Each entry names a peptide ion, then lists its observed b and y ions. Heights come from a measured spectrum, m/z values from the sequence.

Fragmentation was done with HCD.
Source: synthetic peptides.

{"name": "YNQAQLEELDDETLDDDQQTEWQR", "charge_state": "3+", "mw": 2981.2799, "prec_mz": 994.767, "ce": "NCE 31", "peakList": [[175.119, 82, "y1"], [278.114, 21, "b2"], [303.178, 69, "y2"], [406.172, 20, "b3"], [477.209, 36, "b4"], [488.236, 2, "y7^2"], [489.257, 100, "y3"], [603.263, 1, "y9^2"], [605.268, 38, "b5"], [618.299, 51, "y4"], [717.318, 13, "y11^2"], [718.352, 23, "b6"], [719.347, 67, "y5"], [767.842, 2, "y12^2"], [832.363, 4, "y13^2"], [847.394, 59, "b7"], [847.406, 59, "y6"], [947.390, 2, "y15^2"], [975.464, 13, "y7"], [976.437, 17, "b8"], [1089.521, 1, "b9"], [1090.491, 6, "y8"], [1205.518, 2, "y9"]]}

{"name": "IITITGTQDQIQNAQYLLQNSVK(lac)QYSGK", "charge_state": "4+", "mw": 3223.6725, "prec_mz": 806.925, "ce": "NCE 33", "peakList": [[147.113, 9, "y1"], [204.134, 35, "y2"], [227.175, 69, "b2"], [291.166, 47, "y3"], [328.223, 46, "b3"], [391.706, 8, "y6^2"], [441.240, 5, "y7^2"], [441.307, 9, "b4"], [454.230, 49, "y4"], [484.756, 2, "y8^2"], [541.777, 2, "y9^2"], [542.355, 17, "b5"], [582.288, 40, "y5"], [599.376, 3, "b6"], [605.807, 3, "y10^2"], [662.349, 3, "y11^2"], [700.424, 5, "b7"], [782.404, 100, "y6"], [828.483, 6, "b8"], [864.452, 3, "y14^2"], [881.473, 40, "y7"], [943.509, 10, "b9"], [968.505, 49, "y8"], [1071.568, 21, "b10"], [1082.548, 87, "y9"], [1184.652, 10, "b11"], [1210.606, 44, "y10"], [1312.711, 3, "b12"], [1323.690, 44, "y11"], [1436.774, 17, "y12"], [1497.791, 3, "b14"], [1599.838, 10, "y13"], [1727.896, 2, "y14"]]}

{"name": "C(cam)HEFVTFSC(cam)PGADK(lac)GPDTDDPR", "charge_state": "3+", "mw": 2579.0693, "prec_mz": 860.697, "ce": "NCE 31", "peakList": [[149.552, 1, "b2^2"], [175.119, 37, "y1"], [272.172, 81, "y2"], [387.666, 100, "b6^2"], [603.273, 9, "y5"], [706.818, 10, "y13^2"], [718.300, 2, "y6"], [815.353, 9, "y7"], [872.374, 15, "y8"], [1072.491, 2, "y9"], [1412.629, 4, "y13"], [1572.659, 2, "y14"]]}